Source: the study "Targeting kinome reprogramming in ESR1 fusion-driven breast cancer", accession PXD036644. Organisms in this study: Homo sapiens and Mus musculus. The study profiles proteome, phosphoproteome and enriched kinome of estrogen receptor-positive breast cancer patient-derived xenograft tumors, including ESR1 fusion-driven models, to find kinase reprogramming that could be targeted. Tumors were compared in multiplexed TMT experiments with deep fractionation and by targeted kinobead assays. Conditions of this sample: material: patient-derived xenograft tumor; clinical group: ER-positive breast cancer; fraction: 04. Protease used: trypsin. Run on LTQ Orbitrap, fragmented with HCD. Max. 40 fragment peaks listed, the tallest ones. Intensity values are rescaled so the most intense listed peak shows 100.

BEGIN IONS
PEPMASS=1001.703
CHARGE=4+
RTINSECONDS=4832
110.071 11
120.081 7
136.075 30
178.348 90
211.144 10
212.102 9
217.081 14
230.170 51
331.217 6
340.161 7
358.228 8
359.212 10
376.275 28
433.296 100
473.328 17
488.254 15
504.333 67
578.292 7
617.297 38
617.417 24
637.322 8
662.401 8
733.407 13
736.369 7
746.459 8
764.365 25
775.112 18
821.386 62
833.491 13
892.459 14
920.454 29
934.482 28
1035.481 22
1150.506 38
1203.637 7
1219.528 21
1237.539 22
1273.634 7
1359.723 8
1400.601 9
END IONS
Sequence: [TMT6plex]-EEEFGVDDSYSEQGAQDSPTHLEMMESELAGK[TMT6plex] (near certain)
Monoisotopic mass: 4002.8029 Da
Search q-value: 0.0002
Source protein: A-kinase anchor protein 9 (AKAP9, Q99996)
Observed mass: 4002.783 Da
Order not shown by the fragments: S11-E26
Peak identities: y1 (376.275), y2 (433.296), y3 (504.333), y4 (617.417), y5 (746.459), y6 (833.491), b1 (359.212), b2 (488.254), b3 (617.297), b4 (764.365), b5 (821.386), b6 (920.454), b7 (1035.481), b8 (1150.506), b9 (1237.539), b10 (1400.601), b9-H2O (1219.528), a1 (331.217), a4 (736.369), a6 (892.459), internal SE (217.081), internal PTHLE (578.292), imm(H) (110.071), imm(F) (120.081), imm(Y) (136.075), cleaved tag (230.170)